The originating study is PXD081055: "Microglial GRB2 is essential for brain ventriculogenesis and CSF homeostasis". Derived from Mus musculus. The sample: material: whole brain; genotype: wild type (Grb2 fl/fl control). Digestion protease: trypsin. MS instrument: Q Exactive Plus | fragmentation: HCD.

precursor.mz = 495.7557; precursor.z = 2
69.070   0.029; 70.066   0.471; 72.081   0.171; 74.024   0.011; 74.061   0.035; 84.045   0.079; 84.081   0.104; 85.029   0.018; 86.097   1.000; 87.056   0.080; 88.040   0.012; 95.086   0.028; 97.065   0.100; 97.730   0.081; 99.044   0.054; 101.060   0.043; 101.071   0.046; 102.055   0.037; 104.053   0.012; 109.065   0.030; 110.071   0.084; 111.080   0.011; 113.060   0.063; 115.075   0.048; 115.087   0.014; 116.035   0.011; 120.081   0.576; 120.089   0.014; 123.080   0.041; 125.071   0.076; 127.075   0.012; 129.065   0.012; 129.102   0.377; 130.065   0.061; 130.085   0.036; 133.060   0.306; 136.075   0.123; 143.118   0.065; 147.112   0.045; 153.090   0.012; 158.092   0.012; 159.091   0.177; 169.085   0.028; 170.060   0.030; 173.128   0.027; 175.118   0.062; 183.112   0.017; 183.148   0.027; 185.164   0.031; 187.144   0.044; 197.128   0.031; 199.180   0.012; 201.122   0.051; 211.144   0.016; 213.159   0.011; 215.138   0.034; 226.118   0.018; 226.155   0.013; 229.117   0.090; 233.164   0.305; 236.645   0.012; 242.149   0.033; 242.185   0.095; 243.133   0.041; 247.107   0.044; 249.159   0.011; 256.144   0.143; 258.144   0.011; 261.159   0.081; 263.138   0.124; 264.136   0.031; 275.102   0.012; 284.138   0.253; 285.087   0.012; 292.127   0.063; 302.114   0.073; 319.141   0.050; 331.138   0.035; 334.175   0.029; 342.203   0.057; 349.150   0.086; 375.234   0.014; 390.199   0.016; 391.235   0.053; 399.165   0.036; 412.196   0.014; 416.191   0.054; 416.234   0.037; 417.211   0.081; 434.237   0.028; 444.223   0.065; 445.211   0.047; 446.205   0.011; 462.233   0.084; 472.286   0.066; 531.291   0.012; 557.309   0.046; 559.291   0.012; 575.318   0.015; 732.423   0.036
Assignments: 133.060: y1; 319.141: y2; 416.191: y3; 292.127: b2; 349.150: b3; 462.233: b4; 575.318: b5; 116.035: y1-NH3; 302.114: y2-NH3; 399.165: y3-NH3; 275.102: b2-NH3; 331.138: b3-H2O; 444.223: b4-H2O; 445.211: b4-NH3; 557.309: b5-H2O; 101.071: a1; 264.136: a2; 434.237: a4; 334.175: internal YGI; 70.066: Imm-P; 84.045: Imm-Q-NH3; 86.097: Imm-L/I; 87.056: Imm-N; 136.075: Imm-Y; 159.091: Imm-W
Peptide candidates:
  QYGIIPWN	99%
PTMs: none
Precursor error: -0.2 ppm
Matched intensity: 41%
Bond coverage: 6 of 7
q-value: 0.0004
Specificity: one end was not made by the enzyme